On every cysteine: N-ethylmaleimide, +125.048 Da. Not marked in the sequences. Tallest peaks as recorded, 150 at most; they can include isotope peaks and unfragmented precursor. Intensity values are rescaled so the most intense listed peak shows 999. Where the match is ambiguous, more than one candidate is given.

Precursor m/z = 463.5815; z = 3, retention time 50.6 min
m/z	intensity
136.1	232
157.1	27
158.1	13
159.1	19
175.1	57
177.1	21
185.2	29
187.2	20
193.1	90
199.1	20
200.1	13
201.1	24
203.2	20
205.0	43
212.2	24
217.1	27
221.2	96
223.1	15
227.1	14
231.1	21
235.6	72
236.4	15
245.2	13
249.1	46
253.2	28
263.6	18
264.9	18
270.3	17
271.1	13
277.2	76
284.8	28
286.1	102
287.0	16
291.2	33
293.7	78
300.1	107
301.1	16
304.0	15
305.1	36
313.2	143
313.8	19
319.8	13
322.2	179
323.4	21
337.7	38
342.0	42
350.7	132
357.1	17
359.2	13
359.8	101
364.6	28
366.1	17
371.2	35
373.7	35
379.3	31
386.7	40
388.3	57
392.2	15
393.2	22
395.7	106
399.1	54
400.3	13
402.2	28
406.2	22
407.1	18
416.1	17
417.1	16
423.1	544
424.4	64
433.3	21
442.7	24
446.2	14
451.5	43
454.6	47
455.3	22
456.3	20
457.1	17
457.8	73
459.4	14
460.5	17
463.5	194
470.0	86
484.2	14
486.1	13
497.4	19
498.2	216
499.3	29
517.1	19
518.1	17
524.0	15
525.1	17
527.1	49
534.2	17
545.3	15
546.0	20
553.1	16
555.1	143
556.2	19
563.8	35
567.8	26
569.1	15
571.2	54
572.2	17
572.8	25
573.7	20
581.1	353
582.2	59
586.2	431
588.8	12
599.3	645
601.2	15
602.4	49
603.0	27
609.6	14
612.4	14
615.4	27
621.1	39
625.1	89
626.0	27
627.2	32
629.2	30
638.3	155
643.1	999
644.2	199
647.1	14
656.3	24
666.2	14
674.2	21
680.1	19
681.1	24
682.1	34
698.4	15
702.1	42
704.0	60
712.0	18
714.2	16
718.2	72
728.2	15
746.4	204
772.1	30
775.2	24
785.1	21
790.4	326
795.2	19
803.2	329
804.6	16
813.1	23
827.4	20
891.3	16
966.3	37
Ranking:
1. LREVTFGYTFR - very strong
PTMs: none
Formula: C65H97N17O17
Intensity explained: 52%
Backbone bonds with an ion: 8 of 10
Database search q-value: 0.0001
Stretches of unproven order: R2-E3, T9-F10
Annotation: 643.1: y5; 599.3: b5; 423.1: y3; 586.2: y4; 803.2: b7; 790.4: y6; 136.1: Y immonium; 498.2: b4; 746.4: b6; 644.2: y5+i; 322.2: y2 or y5^2; 638.3: y10^2; 313.2: y5-H2O^2; 300.1: b5^2; 395.7: y6^2; 175.1: y1; 399.1: b3; 499.3: b4+i; 402.2: b7^2; 400.3: b3+i

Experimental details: Peptides were produced with trypsin as the protease. Fragment spectra were generated by HCD and measured on Orbitrap Fusion Lumos. Fragment tolerance: 0.5 m/z.